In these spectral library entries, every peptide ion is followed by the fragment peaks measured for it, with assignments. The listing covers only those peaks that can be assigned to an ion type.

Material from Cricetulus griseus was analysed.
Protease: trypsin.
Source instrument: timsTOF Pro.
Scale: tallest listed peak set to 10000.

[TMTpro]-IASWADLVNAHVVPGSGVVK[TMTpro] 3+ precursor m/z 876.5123
110.0720=6001 (H immonium)
159.0930=2366 (W immonium)
418.3000=310 (b1)
422.2160=157 (int(VNAH))
451.3160=749 (y1)
489.3390=172 (b2)
497.2670=136 (int(PGSGVV))
550.3820=451 (y2)
576.3650=398 (b3)
649.4460=147 (y3)
706.4760=291 (y4)
733.4000=170 (b11-17^2+)
793.4980=365 (y5)
832.4730=116 (b13-17^2+)
833.4800=530 (b5)
850.5260=257 (y6)
929.5660=125 (y7-18)
947.5810=6279 (y7)
961.5360=127 (b16^2+)
1046.6520=1434 (y8)
1061.5950=1200 (b7)
1145.7111=170 (y9)
1160.6560=1001 (b8)
1274.7020=467 (b9)
1282.7841=381 (y10)
1345.7500=1598 (b10)
1454.8020=1569 (a11)
1467.8480=580 (y12)
1482.8000=5269 (b11)
1581.8680=5947 (b12)
1662.9351=205 (b13-18)
1680.9360=4897 (b13)
1835.0310=257 (b15)
2627.5149=10000 (precursor)
ID confidence: very high